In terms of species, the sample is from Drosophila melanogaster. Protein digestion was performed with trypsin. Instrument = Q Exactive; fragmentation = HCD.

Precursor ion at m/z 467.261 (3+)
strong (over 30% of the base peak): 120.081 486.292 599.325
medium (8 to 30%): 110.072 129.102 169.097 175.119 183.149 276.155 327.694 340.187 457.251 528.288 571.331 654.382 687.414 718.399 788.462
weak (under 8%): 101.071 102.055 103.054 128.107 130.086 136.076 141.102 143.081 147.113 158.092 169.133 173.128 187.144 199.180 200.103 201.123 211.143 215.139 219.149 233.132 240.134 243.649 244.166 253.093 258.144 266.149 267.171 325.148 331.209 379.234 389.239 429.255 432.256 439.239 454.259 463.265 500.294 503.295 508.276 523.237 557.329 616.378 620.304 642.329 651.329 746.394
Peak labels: 120.081 b2-NH3^2, 599.325 b6, 486.292 y4, 571.331 a6, 654.382 y6, 528.288 b5, 129.102 y1-H2O, 457.251 b4, 169.097 internal PA, 718.399 a7, 276.155 y2, 327.694 y6^2, 183.149 internal PI-CO, 340.187 internal PIE, 141.102 internal PA-CO, 258.144 y2-H2O, 147.113 y1, 557.329 y5, 500.294 a5, 130.086 y1-NH3, 211.143 internal PI, 746.394 b7, 143.081 internal AA, 266.149 internal PAP, 508.276 internal PAPIE, 439.239 b4-H2O, 429.255 a4, 389.239 y3, 379.234 internal PAPI, 102.055 immonium E, 463.265 y9-H2O^2, 243.649 y4^2
Best candidate: RVNSAAFPAPIEK (99%)
Elemental formula: C63H102N18O18 | Theoretical neutral mass: 1398.7619 Da | Matched intensity: 74% | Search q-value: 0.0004 | Cleavage: one end was not made by the enzyme